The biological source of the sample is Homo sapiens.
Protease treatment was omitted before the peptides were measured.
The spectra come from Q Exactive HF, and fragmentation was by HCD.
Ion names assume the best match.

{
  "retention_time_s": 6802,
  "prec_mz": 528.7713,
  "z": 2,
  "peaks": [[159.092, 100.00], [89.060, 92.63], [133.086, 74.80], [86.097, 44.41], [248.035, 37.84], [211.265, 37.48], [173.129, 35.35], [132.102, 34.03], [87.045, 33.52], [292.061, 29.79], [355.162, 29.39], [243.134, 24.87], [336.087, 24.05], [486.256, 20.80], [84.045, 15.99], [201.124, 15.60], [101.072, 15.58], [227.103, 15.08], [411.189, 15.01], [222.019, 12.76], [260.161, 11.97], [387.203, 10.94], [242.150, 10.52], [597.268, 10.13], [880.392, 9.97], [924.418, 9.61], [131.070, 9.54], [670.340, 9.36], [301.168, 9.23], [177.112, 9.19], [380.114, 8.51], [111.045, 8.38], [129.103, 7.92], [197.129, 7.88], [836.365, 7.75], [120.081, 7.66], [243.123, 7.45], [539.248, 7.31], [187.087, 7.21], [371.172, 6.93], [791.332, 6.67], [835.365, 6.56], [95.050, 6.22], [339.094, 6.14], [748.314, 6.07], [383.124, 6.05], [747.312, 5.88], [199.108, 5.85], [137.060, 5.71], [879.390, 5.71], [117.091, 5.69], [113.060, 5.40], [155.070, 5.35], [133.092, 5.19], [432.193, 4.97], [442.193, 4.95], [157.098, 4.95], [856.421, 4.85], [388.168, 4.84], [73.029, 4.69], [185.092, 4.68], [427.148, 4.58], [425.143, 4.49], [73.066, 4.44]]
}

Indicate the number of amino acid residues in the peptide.
A total of 9 residues.

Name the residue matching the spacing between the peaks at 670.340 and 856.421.
The interval measures 186.081 and matches tryptophan (W), residue mass 186.079.

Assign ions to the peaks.
132.102 is y1, 260.161 is y2, 486.256 is y4, 670.340 is y6, 856.421 is y7, 201.124 is b2, 387.203 is b3, 242.150 is y2-H2O, 243.134 is y2-NH3, 173.129 is a2, 355.162 is internal PEQ, 371.172 is internal WPS, 411.189 is internal PSPE, 442.193 is internal SPEQ, 539.248 is internal PSPEQ, 84.045 is E-H2O immonium, 86.097 is L/I immonium, 101.072 is Q immonium, 159.092 is W immonium

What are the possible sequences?
SLWPSPEQL
Match probability: 0.99

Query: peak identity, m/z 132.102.
For m/z 132.102, the assignment is y1: the last residue (L), charge 1+.

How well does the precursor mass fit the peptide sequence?
Calc. m/z 528.7717, error -0.7 ppm.